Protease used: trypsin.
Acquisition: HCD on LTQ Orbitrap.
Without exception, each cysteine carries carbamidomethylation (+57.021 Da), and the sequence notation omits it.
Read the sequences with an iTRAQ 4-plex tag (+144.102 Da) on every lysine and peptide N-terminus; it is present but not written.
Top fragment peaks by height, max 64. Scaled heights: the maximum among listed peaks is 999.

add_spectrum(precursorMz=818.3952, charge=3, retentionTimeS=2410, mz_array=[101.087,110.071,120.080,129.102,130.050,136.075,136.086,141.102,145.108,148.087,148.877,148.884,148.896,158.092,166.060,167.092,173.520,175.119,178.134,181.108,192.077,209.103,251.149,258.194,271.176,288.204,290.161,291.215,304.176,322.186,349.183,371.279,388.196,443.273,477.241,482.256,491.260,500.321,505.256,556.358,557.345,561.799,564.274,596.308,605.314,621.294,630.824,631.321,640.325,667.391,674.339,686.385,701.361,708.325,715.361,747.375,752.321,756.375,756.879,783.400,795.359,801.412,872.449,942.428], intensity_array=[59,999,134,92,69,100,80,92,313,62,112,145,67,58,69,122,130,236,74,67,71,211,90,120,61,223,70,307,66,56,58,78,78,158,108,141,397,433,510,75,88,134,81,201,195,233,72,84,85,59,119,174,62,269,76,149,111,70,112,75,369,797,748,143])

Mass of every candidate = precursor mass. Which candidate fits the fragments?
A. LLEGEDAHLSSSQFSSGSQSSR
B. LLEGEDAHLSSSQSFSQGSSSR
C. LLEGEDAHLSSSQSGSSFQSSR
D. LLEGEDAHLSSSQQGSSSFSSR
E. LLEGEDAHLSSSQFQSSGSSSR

Which one? A, LLEGEDAHLSSSQFSSGSQSSR.

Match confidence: 99%
Peak labels: 110.071 imm. H | 120.080 imm. F | 145.108 cleaved tag | 158.092 y1-NH3 | 175.119 y1 | 181.108 int(AH-CO) | 209.103 int(AH) | 251.149 int(HL) | 258.194 b1 | 322.186 int(AHL) | 349.183 y3 | 371.279 b2 | 477.241 y4 | 500.321 b3 | 505.256 b8++ | 557.345 b4 | 561.799 b9++ | 564.274 y5 | 596.308 b10-H2O++ | 605.314 b10++ | 621.294 y6 | 686.385 b5 | 708.325 y7 | 747.375 b13-H2O++ | 756.375 b13++ | 756.879 b13++ isotope | 783.400 b6-H2O | 795.359 y8 | 801.412 b6 | 872.449 b7 | 942.428 y9